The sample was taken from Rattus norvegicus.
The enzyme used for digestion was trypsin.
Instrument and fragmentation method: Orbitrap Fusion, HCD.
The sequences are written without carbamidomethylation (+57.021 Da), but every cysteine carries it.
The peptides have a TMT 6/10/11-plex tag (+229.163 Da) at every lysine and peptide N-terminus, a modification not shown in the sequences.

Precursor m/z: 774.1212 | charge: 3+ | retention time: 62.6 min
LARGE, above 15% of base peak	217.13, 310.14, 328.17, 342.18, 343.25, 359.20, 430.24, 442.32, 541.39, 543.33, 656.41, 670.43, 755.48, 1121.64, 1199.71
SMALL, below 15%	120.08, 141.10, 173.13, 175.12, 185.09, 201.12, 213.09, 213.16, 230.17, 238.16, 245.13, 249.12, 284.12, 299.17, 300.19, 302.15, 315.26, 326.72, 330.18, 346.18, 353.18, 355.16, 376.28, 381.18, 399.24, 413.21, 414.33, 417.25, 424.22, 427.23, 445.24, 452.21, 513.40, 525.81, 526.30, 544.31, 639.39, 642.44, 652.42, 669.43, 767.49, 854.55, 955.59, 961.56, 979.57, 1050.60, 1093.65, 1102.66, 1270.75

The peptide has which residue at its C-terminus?
Arginine [R].

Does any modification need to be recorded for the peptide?
Modifications to report: none.

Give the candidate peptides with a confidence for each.
IVVEPPDAAPFTVVLLAPSR
Est. probability: 99%

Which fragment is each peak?
120.08 imm(F), 173.13 internal TV-CO, 175.12 y1, 185.09 internal PS, 201.12 internal TV, 213.09 internal PD, 213.16 internal VL, 217.13 internal PF-CO, 230.17 tag ion, 245.13 internal PF, 249.12 internal FT, 284.12 internal PDA, 300.19 internal TVV, 310.14 internal PPD, 315.26 a1, 328.17 internal PFT-H2O, 342.18 y3-NH3, 343.25 b1, 346.18 internal PFT, 355.16 internal PDAA, 359.20 y3, 381.18 internal PPDA, 413.21 y4-NH3, 414.33 a2, 430.24 y4, 442.32 b2, 445.24 internal PFTV, 452.21 internal PPDAA, 513.40 a3, 526.30 y5-NH3, 541.39 b3, 543.33 y5, 544.31 internal PFTVV, 639.39 y6-NH3, 642.44 a4, 652.42 b4-H2O, 656.41 y6, 670.43 b4, 755.48 y7, 767.49 b5, 854.55 y8, 955.59 y9, 961.56 b7-H2O, 979.57 b7, 1050.60 b8, 1093.65 a9, 1102.66 y10, 1121.64 b9, 1199.71 y11, 1270.75 y12

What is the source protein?
Ras-specific guanine nucleotide-releasing factor 2 (Rasgrf2, Q99JE4), residues 554 to 573 (shared; other genes: 1).

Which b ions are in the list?
b1, b2, b3, b4, b5, b7, b8 and b9.